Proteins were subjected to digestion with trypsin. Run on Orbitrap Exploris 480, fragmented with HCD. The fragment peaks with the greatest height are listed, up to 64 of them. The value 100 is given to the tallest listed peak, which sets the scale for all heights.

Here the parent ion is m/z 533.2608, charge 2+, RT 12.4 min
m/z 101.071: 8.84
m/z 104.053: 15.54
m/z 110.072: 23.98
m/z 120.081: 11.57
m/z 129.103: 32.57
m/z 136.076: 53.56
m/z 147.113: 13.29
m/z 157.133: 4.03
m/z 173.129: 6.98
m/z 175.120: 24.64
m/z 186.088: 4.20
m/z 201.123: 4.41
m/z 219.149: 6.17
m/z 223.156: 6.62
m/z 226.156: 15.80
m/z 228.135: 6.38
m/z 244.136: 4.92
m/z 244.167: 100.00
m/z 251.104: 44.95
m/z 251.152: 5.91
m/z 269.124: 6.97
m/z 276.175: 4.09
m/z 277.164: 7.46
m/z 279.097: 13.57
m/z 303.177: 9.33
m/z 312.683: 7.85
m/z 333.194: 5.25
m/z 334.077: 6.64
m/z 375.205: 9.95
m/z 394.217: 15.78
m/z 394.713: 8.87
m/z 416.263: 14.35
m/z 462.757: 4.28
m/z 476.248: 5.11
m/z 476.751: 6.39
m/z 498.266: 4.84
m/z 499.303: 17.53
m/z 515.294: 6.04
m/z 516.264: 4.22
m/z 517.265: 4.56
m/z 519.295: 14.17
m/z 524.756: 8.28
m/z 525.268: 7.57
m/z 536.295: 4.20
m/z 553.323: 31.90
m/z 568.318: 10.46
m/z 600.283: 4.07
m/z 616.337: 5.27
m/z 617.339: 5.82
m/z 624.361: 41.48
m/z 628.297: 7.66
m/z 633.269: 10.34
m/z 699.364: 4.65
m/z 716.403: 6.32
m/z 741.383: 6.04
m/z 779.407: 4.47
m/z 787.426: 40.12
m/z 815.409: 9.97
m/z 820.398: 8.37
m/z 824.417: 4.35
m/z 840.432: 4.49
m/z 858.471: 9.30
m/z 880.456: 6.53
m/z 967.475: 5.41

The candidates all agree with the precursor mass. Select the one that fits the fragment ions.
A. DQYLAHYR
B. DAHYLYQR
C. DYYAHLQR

The answer is DYYAHLQR, option C.

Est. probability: 99%
Assigned peaks: imm(Q) (101.07); imm(H) (110.07); imm(Y) (136.08); y1 (175.12); int HL-28 (223.16); a2 (251.10); int HL (251.15); y4(2+) (277.16); b2 (279.10); y2 (303.18); y5(2+) (312.68); y6(2+) (394.22); y3 (416.26); parent-17(2+) (524.76); y4-17 (536.30); y4 (553.32); y5 (624.36); y6 (787.43)